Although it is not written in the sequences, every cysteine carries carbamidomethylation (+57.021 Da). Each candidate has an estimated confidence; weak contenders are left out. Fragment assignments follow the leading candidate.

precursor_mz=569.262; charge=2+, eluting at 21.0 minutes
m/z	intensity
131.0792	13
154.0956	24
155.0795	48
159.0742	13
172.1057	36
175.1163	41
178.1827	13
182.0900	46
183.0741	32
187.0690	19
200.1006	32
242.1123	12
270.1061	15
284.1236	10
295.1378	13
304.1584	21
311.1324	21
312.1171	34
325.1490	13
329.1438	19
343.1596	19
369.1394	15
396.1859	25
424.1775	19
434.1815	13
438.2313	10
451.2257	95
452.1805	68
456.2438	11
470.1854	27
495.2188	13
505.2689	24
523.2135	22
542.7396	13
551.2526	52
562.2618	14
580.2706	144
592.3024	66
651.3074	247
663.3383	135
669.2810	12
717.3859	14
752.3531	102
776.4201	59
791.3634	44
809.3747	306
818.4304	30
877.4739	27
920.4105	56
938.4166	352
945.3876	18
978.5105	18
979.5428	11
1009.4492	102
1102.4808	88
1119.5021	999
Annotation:
175.1163 y1
304.1584 y2
451.2257 y3
580.2706 y4
651.3074 y5
752.3531 y6
809.3747 y7
938.4166 y8
1009.4492 y9
200.1006 b2
329.1438 b3
562.2618 y4-H2O
791.3634 y7-H2O
396.1859 y7-H2O^2+
920.4105 y8-H2O
182.0900 b2-H2O
183.0741 b2-NH3
311.1324 b3-H2O
312.1171 b3-NH3
369.1394 b4-NH3
470.1854 b5-NH3
669.2810 b7-H2O
945.3876 b9-H2O
172.1057 a2
131.0792 int. GT-CO
159.0742 int. GT
187.0690 int. EG
Best match: QAEGTAEFER
Confidence: very strong, 99%
Runners-up: none in contention
Elemental formula: C47H72N14O19
Calculated monoisotopic mass: 1136.5098 Da
Explained intensity: 50%
Bond coverage: 9 of 9
Precursor neutral mass: 1136.509 Da
Order not fixed by the main ion series: none

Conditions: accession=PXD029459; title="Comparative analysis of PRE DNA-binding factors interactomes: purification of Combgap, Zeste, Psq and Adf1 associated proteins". Taxonomy: Drosophila melanogaster. Protease: trypsin. The instrument used was Orbitrap Fusion Lumos.